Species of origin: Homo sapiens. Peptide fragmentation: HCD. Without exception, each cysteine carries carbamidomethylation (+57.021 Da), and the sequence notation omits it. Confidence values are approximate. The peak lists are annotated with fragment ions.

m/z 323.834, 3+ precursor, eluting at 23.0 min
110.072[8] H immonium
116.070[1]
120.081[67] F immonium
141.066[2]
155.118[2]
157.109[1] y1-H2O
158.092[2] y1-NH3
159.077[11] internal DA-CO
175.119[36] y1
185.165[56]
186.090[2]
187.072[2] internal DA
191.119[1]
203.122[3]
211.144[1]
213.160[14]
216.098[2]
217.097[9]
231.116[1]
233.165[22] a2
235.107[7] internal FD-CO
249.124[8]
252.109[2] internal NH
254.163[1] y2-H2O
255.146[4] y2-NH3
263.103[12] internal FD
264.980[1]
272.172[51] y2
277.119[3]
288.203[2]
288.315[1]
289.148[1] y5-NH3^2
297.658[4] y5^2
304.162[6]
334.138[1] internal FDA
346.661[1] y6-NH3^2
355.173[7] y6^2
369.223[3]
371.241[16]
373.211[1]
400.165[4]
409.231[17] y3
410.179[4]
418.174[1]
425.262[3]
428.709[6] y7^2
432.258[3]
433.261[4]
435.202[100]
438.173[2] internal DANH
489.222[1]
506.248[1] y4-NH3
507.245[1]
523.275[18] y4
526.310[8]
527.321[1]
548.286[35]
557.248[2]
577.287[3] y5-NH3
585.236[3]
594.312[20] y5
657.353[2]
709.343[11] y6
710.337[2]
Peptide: LFDANHPR (confidence 0.99)
Mods: none
Theoretical neutral mass: 968.4828 Da
Share of listed intensity explained: 50%
Protein: Membrane protein FAM174A (FAM174A, Q8TBP5)
Protein positions: 182-189
Measured neutral mass: 968.480 Da
Order not fixed by the main ion series: none